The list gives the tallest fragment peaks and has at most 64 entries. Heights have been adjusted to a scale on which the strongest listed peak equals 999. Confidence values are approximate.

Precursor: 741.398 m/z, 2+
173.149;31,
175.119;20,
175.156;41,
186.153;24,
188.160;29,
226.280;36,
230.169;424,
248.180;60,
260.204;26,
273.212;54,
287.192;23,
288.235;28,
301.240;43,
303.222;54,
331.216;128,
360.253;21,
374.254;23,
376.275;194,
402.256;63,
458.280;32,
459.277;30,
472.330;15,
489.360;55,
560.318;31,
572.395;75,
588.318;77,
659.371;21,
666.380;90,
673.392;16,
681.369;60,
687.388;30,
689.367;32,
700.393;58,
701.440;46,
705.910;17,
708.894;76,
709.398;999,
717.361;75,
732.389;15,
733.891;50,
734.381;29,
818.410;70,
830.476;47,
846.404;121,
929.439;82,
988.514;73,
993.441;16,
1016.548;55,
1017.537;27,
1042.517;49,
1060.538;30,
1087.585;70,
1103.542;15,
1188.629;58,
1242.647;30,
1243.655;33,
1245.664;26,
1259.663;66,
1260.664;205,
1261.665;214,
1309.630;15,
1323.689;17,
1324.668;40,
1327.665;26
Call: (tmt)-TAGEEEM(ox)IK(tmt)
Chance of being right: 99%
PTMs: a TMT 6/10/11-plex tag on the N-terminus, oxidation on M7 and a TMT 6/10/11-plex tag on K9; Formula: C57[13C]8H110N12[15N]2O22S; Explained intensity: 59%; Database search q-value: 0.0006; From protein: Protein FRG1 (FRG1, Q14331); Residues: 171-179; Protein's organism: Homo sapiens; Neutral mass: 1480.781 Da; Order not fixed by the main ion series: none
Ion assignments:
mz,ion
709.398,precursor-CH4SO²⁺
230.169,whole tag
376.275,y1
331.216,b1
846.404,b6
929.439,b7-CH4SO
588.318,b4
572.395,y3-CH4SO
717.361,b5
1087.585,y8-CH4SO
818.410,a6
402.256,b2
489.360,y2
1016.548,y7-CH4SO
303.222,a1
830.476,y5-CH4SO
701.440,y4-CH4SO
689.367,a5
459.277,b3
993.441,b7
732.389,precursor-H2O²⁺
472.330,y2-NH3

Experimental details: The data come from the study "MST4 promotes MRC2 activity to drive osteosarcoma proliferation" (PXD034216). Species of origin: Homo sapiens. Recorded for this sample: strain: SaOS-2; material: osteosarcoma cells; tmt mix: MST4 overexpression and empty vector control, three replicates each. Peptides were produced with trypsin as the protease. The instrument in this experiment was Orbitrap Fusion; ions were fragmented by HCD.